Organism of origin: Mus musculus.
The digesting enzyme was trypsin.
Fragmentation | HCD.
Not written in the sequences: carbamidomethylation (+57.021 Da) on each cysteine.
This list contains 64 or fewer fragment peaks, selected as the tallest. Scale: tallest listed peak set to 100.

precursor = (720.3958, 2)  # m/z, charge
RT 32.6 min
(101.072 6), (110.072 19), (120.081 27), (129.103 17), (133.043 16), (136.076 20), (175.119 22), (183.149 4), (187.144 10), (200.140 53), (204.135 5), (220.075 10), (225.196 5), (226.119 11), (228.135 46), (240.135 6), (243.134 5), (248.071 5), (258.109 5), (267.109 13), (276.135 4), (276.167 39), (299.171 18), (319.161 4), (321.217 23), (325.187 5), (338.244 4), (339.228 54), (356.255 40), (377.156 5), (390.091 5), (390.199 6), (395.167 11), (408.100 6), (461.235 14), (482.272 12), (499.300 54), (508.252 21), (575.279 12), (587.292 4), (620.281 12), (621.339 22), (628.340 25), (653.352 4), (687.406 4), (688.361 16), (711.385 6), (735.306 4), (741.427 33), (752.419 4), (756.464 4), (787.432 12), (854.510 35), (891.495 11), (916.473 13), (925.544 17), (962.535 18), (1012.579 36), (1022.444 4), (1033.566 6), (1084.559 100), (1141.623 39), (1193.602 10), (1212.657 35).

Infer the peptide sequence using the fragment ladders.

Precursor m/z 720.3958 at 2+ works out to 1438.777 Da neutral mass.

Beginning at water plus a proton (19.018), read the y ions from the C-terminus:
y1 175.119: +156.101 = R
y 499.300: +324.181 = residues not identified by this step
y 628.340: +129.040 = E
y 741.427: +113.087 = L/I
y 854.510: +113.083 = L/I
y 925.544: +71.034 = A
y 1012.579: +87.035 = S
y 1141.623: +129.044 = E
y 1212.657: +71.034 = A
MH+ - last y ion: 227.13 = maybe A + R, or L/I + N, or Q + V; order not shown

b series, N-terminal end first, starting from the mass of a proton (1.007):
b2 228.135: +227.128 = maybe A + R, or L/I + N, or Q + V; order not shown
b3 299.171: +71.036 = A

Reading, N- to C-terminus: [227.128 Da]AESALLE[324.181 Da]R (unresolved stretches are given as masses). Leu and Ile weigh the same, so both are written L.

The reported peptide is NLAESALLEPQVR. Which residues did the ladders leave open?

Gap 227.128 -> NL (227.127)
Gap 324.181 -> PQV (324.180)
Calculated mass 1438.778 Da; observed 1438.777 Da.

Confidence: confident
Ion assignments:
* 101.072 = immonium Q
* 175.119 = y1
* 200.140 = a2
* 228.135 = b2
* 299.171 = b3
* 325.187 = PQV internal
* 482.272 = y4-NH3
* 499.300 = y4
* 628.340 = y5
* 711.385 = parent-H2O 2+
* 741.427 = y6
* 854.510 = y7
* 925.544 = y8
* 1012.579 = y9
* 1141.623 = y10
* 1212.657 = y11